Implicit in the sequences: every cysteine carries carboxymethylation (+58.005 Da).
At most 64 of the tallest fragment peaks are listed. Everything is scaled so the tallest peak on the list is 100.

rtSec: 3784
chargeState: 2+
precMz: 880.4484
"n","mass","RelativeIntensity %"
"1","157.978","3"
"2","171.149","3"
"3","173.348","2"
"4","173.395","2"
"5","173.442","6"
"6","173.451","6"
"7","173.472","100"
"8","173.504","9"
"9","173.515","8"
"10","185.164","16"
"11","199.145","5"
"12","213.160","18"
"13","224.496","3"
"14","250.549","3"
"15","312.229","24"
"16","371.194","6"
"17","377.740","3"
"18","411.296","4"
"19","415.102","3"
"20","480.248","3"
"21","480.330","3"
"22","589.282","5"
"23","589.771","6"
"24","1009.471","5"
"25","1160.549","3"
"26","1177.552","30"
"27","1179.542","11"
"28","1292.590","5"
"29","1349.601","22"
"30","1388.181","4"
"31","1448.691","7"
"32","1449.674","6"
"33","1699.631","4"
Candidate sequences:
1. VIVVGN(deam)PANTNCLTASK (highly likely)
Modifications: deamidation on N6
Bonds covered: 6 of 16
Precursor neutral mass: 1758.882 Da
Residues the ladder does not order: V1-I2, P7-A8, N9-K17
Ion assignments: 1009.471 y9, 1177.552 y11, 589.282 y11^2+, 1292.590 y12, 1349.601 y13, 1448.691 y14, 213.160 b2, 312.229 b3, 411.296 b4, 185.164 a2, 171.149 int. VV-CO, 199.145 int. VV, 371.194 int. VVGN(deam)

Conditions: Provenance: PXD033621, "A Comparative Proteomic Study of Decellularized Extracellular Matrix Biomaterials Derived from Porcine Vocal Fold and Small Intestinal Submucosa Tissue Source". The sample was obtained from Sus scrofa. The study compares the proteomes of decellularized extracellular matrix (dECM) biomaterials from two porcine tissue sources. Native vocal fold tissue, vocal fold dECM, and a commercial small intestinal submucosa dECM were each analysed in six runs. Recorded for this sample: material: vocal fold; treatment: native (not decellularized). Protease used: trypsin. The mass spectrometer was Orbitrap Fusion.